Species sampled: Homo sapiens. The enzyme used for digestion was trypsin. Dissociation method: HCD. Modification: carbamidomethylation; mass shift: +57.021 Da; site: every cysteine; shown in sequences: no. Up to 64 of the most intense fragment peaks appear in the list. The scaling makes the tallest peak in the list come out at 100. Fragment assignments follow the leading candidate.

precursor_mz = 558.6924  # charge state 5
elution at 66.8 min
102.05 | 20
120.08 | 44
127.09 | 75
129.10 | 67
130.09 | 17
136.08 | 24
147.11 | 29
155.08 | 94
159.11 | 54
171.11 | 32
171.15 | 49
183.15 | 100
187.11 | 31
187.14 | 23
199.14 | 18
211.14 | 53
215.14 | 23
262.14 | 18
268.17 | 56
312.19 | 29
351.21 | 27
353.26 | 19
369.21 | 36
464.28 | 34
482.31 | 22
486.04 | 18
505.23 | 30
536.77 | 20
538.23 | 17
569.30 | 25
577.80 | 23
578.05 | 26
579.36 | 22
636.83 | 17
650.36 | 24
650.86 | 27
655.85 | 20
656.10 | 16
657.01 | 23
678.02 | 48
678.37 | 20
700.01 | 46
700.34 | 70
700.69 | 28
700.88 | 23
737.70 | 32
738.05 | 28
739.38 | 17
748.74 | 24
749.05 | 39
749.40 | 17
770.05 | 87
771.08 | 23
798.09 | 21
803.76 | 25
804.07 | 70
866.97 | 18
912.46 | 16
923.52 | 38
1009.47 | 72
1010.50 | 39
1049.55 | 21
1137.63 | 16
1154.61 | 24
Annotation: y18³⁺ = 770.05; y8 = 1009.47; y16³⁺+i = 700.34; y1-H2O = 129.10; b3 = 268.17; y16³⁺ = 700.01; imm F = 120.08; b5-H2O = 464.28; y17³⁺ = 737.70; b2 = 171.11; y8²⁺ = 505.23; int(PIT) = 312.19; y1 = 147.11; y9²⁺ = 569.30; imm Y = 136.08; y15³⁺ = 657.01; b5 = 482.31; imm E = 102.05; y2 = 262.14; y1-NH3 = 130.09; y4 = 538.23
Assignment: IGPITPLEFYREHVKPLFNM[Oxidation]EDK
Probability correct: 0.99
Could also be: -
Formula: C129H197N31O36S | Calculated mass: 2788.4258 Da | Error: -0.1 ppm | Matched intensity: 37% | Taxon: Homo sapiens | Neutral mass: 2788.426 Da | Residues the ladder does not order: I1-G2, I4-T5, F9-V14, P16-N19, M20-E21